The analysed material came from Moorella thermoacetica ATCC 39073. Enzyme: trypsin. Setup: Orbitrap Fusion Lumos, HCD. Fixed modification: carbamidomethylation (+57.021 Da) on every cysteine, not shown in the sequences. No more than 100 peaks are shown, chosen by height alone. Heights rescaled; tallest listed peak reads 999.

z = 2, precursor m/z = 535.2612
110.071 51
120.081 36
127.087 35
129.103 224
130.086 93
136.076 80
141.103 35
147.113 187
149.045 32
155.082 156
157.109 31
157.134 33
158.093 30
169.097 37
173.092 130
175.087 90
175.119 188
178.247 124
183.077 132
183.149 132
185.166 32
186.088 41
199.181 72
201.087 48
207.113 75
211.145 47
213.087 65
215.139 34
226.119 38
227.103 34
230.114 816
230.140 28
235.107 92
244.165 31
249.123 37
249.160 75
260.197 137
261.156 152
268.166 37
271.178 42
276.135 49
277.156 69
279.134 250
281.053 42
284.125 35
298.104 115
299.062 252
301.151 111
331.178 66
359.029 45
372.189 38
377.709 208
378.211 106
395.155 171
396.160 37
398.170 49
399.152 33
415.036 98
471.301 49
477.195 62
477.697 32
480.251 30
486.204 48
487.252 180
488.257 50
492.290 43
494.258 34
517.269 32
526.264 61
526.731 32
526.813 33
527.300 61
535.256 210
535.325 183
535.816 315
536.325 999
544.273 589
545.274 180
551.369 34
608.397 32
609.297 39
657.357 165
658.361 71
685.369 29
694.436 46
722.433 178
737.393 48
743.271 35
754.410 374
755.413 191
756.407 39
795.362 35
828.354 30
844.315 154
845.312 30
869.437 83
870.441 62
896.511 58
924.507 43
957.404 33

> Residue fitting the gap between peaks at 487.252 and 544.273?
Here the gap is 57.021, a match for glycine (G) with its residue mass of 57.021.

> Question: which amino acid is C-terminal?
That is lysine (K).

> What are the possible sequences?
1. EADPLGPENK | 99%

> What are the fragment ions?
147.113: y1; 261.156: y2; 487.252: y4; 544.273: y5; 657.357: y6; 754.410: y7; 377.709: y7^2; 869.437: y8; 201.087: b2; 129.103: y1-H2O; 130.086: y1-NH3; 372.189: y3-H2O; 183.077: b2-H2O; 298.104: b3-H2O; 395.155: b4-H2O; 173.092: a2; 268.166: internal PLG; 284.125: internal ADP; 398.170: internal GPEN; 494.258: internal PLGPE; 378.211: y7^2 iso1; 396.160: b4-H2O iso1; 488.257: y4 iso1; 545.274: y5 iso1; 658.361: y6 iso1; 755.413: y7 iso1; 870.441: y8 iso1